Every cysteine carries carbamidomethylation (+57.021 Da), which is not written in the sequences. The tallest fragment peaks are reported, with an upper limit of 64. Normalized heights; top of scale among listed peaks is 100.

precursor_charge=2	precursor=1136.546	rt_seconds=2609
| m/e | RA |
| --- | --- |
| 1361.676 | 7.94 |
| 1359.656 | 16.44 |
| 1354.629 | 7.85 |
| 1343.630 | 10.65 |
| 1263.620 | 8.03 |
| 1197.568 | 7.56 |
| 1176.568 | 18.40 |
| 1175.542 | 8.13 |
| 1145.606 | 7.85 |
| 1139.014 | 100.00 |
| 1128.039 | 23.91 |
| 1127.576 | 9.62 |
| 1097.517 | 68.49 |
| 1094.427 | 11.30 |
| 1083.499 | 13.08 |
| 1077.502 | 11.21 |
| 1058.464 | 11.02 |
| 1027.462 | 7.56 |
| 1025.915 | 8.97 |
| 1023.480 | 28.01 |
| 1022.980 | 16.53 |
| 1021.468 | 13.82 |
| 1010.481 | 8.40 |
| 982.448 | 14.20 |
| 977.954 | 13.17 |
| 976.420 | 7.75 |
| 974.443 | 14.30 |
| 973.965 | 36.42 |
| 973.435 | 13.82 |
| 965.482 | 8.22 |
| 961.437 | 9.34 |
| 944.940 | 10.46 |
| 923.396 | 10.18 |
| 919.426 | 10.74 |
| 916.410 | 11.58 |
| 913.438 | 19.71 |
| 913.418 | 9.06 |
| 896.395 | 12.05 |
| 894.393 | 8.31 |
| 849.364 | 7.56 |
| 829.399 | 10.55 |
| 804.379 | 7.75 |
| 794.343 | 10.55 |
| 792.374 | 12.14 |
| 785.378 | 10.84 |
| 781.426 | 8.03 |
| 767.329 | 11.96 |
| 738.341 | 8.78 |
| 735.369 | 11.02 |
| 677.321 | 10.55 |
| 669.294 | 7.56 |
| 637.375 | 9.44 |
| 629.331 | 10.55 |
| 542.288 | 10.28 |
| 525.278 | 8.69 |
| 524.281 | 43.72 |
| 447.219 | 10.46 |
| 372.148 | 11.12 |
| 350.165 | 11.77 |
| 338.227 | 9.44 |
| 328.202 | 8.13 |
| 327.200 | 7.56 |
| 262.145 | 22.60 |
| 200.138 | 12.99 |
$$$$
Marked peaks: 1097.517 y10; 524.281 y4; 1023.480 y19++ M+1; 1128.039 parent-NH3++; 913.438 b9; 1022.980 y19++; 1359.656 y12; 973.435 y18++; 200.138 a2; 896.395 b9-NH3; 916.410 y16++; 372.148 int DQQ; 735.369 y13-H2O++; 785.378 b8; 944.940 y17++; 542.288 b6; 637.375 y5; 1010.481 y9; 781.426 y7; 327.200 b3
Potential peptides:
  NIVGGTDQQYVSNDSGIYVSR - very high
Theoretical neutral mass: 2271.0768 Da
Backbone bonds with an ion: 12 of 20
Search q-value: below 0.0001
From protein: Synaptojanin-2-binding protein (SYNJ2BP, P57105)
Peptide ends: one end was not made by the enzyme

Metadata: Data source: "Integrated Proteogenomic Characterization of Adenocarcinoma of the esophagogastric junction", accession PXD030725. The origin of the sample is Homo sapiens. The sample: material: esophagogastric junction tissue. Protease: trypsin. Instrument used: autoflex.